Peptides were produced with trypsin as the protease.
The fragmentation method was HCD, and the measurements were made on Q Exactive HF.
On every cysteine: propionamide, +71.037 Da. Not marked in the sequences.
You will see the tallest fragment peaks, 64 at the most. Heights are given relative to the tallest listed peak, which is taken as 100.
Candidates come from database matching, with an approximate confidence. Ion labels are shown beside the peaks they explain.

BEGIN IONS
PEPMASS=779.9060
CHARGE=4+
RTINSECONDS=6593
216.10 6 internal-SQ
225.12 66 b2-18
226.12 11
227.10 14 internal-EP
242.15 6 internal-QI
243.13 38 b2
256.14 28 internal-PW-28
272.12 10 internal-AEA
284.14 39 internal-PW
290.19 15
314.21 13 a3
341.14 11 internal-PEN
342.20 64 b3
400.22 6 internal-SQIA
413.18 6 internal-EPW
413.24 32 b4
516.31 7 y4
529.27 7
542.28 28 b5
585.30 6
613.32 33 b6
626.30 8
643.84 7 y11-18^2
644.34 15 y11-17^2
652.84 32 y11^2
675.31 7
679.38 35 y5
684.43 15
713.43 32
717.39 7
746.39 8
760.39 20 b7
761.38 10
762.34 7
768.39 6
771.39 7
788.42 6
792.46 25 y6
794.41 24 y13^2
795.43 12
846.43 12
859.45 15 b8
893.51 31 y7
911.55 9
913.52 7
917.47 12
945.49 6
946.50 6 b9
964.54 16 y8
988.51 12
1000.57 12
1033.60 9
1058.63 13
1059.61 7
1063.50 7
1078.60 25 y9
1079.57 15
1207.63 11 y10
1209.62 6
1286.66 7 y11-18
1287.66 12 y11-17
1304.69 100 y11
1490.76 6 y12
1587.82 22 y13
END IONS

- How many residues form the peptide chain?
  Peptide length = 28 residues.

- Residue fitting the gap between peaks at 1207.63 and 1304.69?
  The spacing of 97.06 matches proline (P), whose residue mass is 97.05.

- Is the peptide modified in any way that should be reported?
  Yes. To be listed: acetylation on the N-terminus.

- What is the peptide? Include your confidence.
  [Acetyl]-SLVAEAFVSQIAAAEPWPENATLYQQLK
Conf.: 99%